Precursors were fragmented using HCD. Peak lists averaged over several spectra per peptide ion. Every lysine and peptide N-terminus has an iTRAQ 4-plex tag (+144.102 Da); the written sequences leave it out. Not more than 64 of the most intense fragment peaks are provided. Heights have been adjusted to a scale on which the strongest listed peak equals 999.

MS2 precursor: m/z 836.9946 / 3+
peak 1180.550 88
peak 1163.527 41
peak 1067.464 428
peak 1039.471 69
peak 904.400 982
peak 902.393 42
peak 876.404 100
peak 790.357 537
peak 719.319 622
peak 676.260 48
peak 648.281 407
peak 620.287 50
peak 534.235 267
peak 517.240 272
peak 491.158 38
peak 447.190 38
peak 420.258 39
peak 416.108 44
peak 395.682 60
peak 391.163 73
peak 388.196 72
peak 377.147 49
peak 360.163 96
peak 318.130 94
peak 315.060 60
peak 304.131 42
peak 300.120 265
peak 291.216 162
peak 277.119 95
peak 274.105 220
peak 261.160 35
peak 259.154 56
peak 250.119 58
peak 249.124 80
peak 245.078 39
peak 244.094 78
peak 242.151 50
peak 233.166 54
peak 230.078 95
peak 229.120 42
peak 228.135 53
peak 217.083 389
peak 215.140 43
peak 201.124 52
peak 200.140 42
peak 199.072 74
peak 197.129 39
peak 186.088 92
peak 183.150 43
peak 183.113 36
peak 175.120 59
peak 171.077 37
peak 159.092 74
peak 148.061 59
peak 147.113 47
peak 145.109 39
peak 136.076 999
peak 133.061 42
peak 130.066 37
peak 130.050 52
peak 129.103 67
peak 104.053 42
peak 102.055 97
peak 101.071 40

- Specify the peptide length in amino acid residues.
  It has 19 residues.

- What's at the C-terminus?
  It is glutamate (E).

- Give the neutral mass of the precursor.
  2507.962 Da, the result of (m/z minus 1.00728) times 3.

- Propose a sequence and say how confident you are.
  NEEMAANYLFENM[+15.9949]NDFTS[+79.9663]E
Est. probability: 0.98
Other candidates: n/a

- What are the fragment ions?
  E immonium = 102.055, M immonium = 104.053, y_1-H2O = 130.050, Y immonium = 136.076, intact tag = 145.109, y_1 = 148.061, AN internal = 186.088, y_2-H3PO4 = 217.083, ND internal = 230.078, LF-CO internal = 233.166, EN internal = 244.094, FT internal = 249.124, b_1 = 259.154, LF internal = 261.160, FE internal = 277.119, y_2 = 315.060, y_3-H3PO4 = 318.130, NDF internal = 377.147, b_2 = 388.196, FEN internal = 391.163, y_3 = 416.108, NM[+15.9949]ND internal = 491.158, b_3 = 517.240, a_4 = 620.287, b_4 = 648.281, b_5 = 719.319, b_6 = 790.357, a_7 = 876.404, b_7 = 904.400, a_8 = 1039.471, b_8 = 1067.464, b_9-NH3 = 1163.527, b_9 = 1180.550

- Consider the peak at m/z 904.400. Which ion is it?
  The ion observed at m/z 904.400 is b_7. It represents the first 7 residues (NEEMAAN), charge 1+.

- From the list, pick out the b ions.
  b1, b2, b3, b4, b5, b6, b7, b8 and b9.

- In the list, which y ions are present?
  y1, y2 and y3.